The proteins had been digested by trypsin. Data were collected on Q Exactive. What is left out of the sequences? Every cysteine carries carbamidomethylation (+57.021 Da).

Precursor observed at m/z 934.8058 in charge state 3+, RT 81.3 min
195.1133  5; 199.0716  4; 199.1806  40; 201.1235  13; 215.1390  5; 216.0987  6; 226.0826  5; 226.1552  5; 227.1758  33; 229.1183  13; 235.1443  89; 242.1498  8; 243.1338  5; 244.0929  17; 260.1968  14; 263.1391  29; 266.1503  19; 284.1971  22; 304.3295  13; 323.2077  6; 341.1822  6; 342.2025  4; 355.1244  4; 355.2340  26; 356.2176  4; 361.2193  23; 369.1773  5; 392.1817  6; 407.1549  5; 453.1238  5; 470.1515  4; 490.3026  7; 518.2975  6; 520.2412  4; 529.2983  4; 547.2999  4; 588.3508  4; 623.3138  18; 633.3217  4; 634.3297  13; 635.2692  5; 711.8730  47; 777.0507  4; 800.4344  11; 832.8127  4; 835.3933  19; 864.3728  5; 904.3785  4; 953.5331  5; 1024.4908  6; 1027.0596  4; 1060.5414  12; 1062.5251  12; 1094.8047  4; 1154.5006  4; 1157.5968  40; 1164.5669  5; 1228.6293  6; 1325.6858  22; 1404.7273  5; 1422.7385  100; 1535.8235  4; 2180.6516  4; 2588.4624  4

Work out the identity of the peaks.
y_3 +VSR	361.2193
y_5 +FD	623.3138
y_7 +PD	835.3933
y_9 +PK	1060.5414
y_10 +P	1157.5968
y_11 +A	1228.6293
y_12 +P	1325.6858
y_13 +P	1422.7385
y_13 2+	711.8730
y_14 +I	1535.8235
y_19 2+	1027.0596
b_2 +YV	263.1391
b_3 +E	392.1817
b_5 +NE	635.2692
b_10	1154.5006
y_13-H2O	1404.7273
a_2	235.1443
int. PP	195.1133
int. II-CO	199.1806
int. VE-CO	201.1235
int. EN-CO	216.0987
int. EN-H2O	226.0826
int. PK	226.1552
int. II	227.1758
int. VE	229.1183
int. AGI	242.1498
int. EN	244.0929
int. PPA	266.1503
int. GII	284.1971
int. PPK	323.2077
int. KPD	341.1822
int. AGII	355.2340
int. DYAG	407.1549
int. PPAPPK	588.3508

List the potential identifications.
YVENEDYAGIIIPPAPPKPDFDVSR (confidence 99%)